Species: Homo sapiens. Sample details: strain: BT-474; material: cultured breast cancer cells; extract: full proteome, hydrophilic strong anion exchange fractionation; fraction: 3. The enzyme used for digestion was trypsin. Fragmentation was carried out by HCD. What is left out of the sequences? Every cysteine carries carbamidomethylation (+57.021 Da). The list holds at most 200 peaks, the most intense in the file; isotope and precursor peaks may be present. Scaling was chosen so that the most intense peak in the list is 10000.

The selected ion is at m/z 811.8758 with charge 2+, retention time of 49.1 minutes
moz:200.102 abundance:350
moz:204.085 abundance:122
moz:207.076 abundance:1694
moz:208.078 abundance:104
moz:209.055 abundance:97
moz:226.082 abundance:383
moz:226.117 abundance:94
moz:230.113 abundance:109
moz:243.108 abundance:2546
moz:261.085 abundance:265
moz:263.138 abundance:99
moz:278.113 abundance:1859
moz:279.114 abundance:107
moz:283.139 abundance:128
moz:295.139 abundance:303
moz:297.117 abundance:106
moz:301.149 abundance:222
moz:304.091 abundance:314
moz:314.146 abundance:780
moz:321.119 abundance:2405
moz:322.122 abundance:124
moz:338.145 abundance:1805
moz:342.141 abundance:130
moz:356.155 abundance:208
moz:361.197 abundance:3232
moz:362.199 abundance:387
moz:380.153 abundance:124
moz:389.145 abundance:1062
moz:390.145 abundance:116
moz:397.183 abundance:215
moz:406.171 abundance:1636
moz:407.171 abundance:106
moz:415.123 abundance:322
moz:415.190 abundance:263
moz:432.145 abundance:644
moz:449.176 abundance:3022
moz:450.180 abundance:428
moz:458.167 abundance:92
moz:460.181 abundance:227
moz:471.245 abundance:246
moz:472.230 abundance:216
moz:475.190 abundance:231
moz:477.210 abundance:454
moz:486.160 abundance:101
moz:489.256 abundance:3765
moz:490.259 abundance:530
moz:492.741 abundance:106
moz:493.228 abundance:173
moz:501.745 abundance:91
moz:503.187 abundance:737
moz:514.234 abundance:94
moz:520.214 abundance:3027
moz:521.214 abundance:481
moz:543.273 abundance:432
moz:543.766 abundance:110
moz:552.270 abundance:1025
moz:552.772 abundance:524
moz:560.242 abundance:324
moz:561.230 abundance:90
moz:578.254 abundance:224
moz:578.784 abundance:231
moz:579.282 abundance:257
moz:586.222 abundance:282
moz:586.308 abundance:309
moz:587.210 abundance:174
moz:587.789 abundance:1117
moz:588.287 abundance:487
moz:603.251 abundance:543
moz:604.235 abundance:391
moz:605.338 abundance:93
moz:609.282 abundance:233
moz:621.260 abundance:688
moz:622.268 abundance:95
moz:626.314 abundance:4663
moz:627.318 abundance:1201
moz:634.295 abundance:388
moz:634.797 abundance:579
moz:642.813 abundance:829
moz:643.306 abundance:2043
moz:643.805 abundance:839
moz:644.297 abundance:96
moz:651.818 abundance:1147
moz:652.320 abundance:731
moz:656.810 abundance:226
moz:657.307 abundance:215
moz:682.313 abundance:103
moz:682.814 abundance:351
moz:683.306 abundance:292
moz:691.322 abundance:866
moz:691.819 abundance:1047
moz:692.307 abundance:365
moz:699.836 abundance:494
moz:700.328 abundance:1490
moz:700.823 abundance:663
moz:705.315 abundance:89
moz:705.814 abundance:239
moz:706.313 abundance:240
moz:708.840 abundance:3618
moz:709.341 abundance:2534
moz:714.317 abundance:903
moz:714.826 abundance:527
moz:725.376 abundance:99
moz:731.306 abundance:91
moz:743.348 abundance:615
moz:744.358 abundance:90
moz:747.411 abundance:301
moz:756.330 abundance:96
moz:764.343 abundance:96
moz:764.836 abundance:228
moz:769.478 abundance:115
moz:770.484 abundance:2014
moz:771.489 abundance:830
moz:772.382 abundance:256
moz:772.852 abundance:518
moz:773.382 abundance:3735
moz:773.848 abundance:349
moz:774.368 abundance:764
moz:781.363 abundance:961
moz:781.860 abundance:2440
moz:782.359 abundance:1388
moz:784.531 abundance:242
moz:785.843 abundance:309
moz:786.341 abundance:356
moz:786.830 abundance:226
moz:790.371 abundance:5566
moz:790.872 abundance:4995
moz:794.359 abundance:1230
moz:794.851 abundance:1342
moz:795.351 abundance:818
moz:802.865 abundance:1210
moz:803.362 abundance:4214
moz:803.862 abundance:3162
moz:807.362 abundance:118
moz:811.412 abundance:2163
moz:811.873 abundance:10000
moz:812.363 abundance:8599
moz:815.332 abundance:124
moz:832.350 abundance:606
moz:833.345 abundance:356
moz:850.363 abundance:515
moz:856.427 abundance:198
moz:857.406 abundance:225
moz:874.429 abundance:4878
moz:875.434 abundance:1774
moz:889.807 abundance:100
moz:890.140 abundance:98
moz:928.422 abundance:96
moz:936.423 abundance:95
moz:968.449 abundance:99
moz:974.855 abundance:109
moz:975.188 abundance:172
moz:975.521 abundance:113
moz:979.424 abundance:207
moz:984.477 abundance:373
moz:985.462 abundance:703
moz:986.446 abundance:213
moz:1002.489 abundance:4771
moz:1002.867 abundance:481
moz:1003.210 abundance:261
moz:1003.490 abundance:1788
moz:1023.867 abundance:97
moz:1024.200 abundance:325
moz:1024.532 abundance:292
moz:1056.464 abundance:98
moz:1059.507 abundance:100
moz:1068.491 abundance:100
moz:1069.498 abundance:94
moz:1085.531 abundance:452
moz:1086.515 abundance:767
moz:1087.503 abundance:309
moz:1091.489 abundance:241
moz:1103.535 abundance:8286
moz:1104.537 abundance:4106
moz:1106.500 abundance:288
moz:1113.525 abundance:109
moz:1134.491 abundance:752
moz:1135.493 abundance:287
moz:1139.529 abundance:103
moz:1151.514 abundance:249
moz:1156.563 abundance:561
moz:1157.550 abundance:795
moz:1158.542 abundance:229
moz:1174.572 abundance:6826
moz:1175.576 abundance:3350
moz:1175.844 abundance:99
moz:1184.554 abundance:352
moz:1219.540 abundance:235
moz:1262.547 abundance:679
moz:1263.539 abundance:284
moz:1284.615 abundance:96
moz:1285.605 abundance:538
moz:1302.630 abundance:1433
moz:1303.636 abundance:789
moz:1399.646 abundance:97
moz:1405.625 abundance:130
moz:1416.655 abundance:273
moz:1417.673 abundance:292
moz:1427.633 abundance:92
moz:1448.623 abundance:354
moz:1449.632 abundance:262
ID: [Carbamyl]-YNQATQTFHQWR (prob. 0.99)
Mods: carbamylation on the N-terminus
Error: -0.9 ppm
Share of listed intensity explained: 65%
Bonds covered: 11 of 11
From protein: Protein enabled homolog (ENAH, Q8N8S7)
Protein positions: 70-81
Residues whose order the peaks leave open: none
Annotation:
* 200.10 = internal QA
* 207.08 = b1+
* 208.08 = b1+ isotope
* 230.11 = internal TQ
* 243.11 = internal NQ
* 283.14 = internal QAT-H2O
* 301.15 = internal QAT
* 304.09 = b2-NH3+
* 314.15 = internal NQA
* 321.12 = b2+
* 322.12 = b2+ isotope
* 361.20 = y2+
* 362.20 = y2+ isotope
* 415.19 = internal NQAT
* 449.18 = b3+
* 450.18 = b3+ isotope
* 471.25 = y3-H2O+
* 472.23 = y3-NH3+
* 489.26 = y3+
* 490.26 = y3+ isotope
* 492.74 = y7-H2O++
* 501.75 = y7++
* 503.19 = b4-NH3+
* 520.21 = b4+
* 521.21 = b4+ isotope
* 552.27 = y8++
* 552.77 = y8++ isotope
* 578.78 = y9-H2O++
* 579.28 = y9-NH3++
* 587.79 = y9++
* 588.29 = y9++ isotope
* 603.25 = b5-H2O+
* 604.24 = b5-NH3+
* 609.28 = y4-NH3+
* 621.26 = b5+
* 622.27 = b5+ isotope
* 626.31 = y4+
* 627.32 = y4+ isotope
* 642.81 = y10-H2O++
* 643.31 = y10-NH3++
* 643.81 = y10-NH3++ isotope
* 651.82 = y10++
* 652.32 = y10++ isotope
* 699.84 = y11-H2O++
* 700.33 = y11-NH3++
* 708.84 = y11++
* 709.34 = y11++ isotope
* 731.31 = b6-H2O+
* 773.38 = y5+
* 802.87 = prec-H2O++
* 803.36 = prec-NH3++
* 803.86 = prec-NH3++ isotope
* 811.87 = prec++
* 832.35 = b7-H2O+
* 850.36 = b7+
* 856.43 = y6-H2O+
* 857.41 = y6-NH3+
* 874.43 = y6+
* 875.43 = y6+ isotope
* 979.42 = b8-H2O+
* 984.48 = y7-H2O+
* 985.46 = y7-NH3+
* 1002.49 = y7+
* 1003.49 = y7+ isotope
* 1085.53 = y8-H2O+
* 1086.52 = y8-NH3+
* 1103.54 = y8+
* 1104.54 = y8+ isotope
* 1106.50 = a9+
* 1134.49 = b9+
* 1135.49 = b9+ isotope
* 1156.56 = y9-H2O+
* 1157.55 = y9-NH3+
* 1174.57 = y9+
* 1175.58 = y9+ isotope
* 1262.55 = b10+
* 1263.54 = b10+ isotope
* 1284.62 = y10-H2O+
* 1285.61 = y10-NH3+
* 1302.63 = y10+
* 1303.64 = y10+ isotope
* 1399.65 = y11-NH3+
* 1448.62 = b11+
* 1449.63 = b11+ isotope